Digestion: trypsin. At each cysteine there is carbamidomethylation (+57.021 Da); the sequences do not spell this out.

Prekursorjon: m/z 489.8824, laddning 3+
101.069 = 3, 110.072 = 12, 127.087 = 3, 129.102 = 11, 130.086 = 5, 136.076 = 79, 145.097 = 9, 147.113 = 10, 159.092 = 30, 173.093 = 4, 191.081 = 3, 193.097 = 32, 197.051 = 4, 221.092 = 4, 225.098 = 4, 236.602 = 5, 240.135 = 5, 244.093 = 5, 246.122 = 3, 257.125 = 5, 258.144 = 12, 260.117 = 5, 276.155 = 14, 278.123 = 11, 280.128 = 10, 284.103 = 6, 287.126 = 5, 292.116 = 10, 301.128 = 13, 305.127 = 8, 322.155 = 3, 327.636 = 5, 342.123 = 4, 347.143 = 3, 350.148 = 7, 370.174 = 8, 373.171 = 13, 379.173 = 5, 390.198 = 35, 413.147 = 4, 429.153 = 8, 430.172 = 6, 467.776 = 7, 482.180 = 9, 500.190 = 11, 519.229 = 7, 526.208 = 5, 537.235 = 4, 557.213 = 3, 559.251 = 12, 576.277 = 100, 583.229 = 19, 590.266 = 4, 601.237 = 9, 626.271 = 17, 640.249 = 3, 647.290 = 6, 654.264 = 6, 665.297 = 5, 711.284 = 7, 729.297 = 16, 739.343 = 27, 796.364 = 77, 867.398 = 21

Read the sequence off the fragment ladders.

The precursor's neutral mass is 1466.625 Da, given m/z 489.8824 and charge 3+.

y series, read from the C-terminus, beginning at water plus a proton (19.018):
y1 147.113: +128.095 = K
y2 276.155: +129.042 = E
y3 390.198: +114.043 = N
y4 576.277: +186.079 = W
y5 739.343: +163.066 = Y
y6 796.364: +57.021 = G
y7 867.398: +71.034 = A
Step from the final y ion to the whole peptide (MH+): 600.23 = an unassigned stretch

b ions: N-terminus first, starting mass one proton (1.007):
b(n) 342.123: +341.116 = an unassigned stretch
b(n) 429.153: +87.030 = S
b(n) 500.190: +71.037 = A
b(n) 601.237: +101.047 = T
b(n) 729.297: +128.060 = possibly Q, or A + G (order not shown)

Reading, N- to C-terminus: <341.116>SATAGYWNEK (unresolved stretches are given as masses).

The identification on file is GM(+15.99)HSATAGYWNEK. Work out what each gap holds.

GM(+15.99)H weighs 341.116, for the gap of 341.116.
Whole peptide: calculated 1466.625 Da, measured 1466.625.

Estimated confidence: 99%
Peak annotations: 147.113: y1, 276.155: y2, 390.198: y3, 576.277: y4, 739.343: y5, 370.174: y5^2, 796.364: y6, 867.398: y7, 342.123: b3, 429.153: b4, 500.190: b5, 601.237: b6, 729.297: b8, 129.102: y1-H2O, 130.086: y1-NH3, 258.144: y2-H2O, 373.171: y3-NH3, 559.251: y4-NH3, 280.128: y4-NH3^2, 278.123: b3-CH4SO, 482.180: b5-H2O, 583.229: b6-H2O, 292.116: b6-H2O^2, 654.264: b7-H2O, 327.636: b7-H2O^2, 665.297: b8-CH4SO, 711.284: b8-H2O, 145.097: AT-CO internal, 173.093: AT internal, 193.097: GY-CO internal, 221.092: GY internal, 225.098: HS internal, 244.093: NE internal, 301.128: WN internal, 322.155: YW-CO internal, 350.148: YW internal, 430.172: WNE internal, 110.072: immonium H, 136.076: immonium Y, 159.092: immonium W